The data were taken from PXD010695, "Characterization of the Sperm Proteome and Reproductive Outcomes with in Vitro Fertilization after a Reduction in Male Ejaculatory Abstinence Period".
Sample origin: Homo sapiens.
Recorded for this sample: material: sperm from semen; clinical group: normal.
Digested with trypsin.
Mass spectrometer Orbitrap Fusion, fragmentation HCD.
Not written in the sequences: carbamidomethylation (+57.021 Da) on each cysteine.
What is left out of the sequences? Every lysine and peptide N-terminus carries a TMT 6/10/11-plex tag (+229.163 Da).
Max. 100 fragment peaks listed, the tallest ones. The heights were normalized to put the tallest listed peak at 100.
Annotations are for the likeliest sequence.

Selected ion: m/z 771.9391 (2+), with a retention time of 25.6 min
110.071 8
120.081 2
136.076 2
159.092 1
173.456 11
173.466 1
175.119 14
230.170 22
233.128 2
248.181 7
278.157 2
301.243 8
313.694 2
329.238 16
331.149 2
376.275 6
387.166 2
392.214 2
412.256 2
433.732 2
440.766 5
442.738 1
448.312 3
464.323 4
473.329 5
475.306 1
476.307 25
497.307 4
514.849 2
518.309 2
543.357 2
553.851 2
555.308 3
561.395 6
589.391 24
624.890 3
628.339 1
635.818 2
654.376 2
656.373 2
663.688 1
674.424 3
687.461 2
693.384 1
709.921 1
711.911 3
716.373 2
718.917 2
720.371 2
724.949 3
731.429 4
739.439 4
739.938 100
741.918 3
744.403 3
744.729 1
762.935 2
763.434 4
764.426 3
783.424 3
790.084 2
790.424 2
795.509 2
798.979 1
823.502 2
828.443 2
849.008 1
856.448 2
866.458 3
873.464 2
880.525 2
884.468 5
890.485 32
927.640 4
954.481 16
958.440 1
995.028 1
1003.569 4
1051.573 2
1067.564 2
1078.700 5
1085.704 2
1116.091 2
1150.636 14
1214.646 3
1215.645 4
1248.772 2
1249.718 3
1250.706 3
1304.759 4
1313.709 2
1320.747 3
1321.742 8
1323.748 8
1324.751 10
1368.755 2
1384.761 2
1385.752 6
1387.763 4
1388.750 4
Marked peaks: p-CH4SO++ 739.938, y8-CH4SO 890.485, b2 476.307, b3 589.391, tag ion 230.170, b1 329.238, y8 954.481, y10-CH4SO 1150.636, y1 175.119, imm. H 110.071, a1 301.243, a3 561.395, b6++ 440.766, b10-CH4SO 1304.759, b7++ 497.307, y9-CH4SO 1003.569, y10 isotope 1215.645, y10 1214.646, a2 448.312, b5 823.502, y9 1067.564, internal PHGLI 518.309, b10 1368.755, y6-CH4SO 656.373, b8++ 553.851, a5 795.509, imm. F 120.081, b6 880.525, p-H2O++ 762.935, y6 720.371, b5++ 412.256
Putative peptide: VFIPHGLIM(ox)DR (0.99)
Modified residues: oxidation on M9; Chemical formula: C68[13C]4H116N17[15N]O17S; Backbone bonds with an ion: 8 of 10; Observed mass: 1541.864 Da; Stretches of unproven order: P4-H5, M9-D10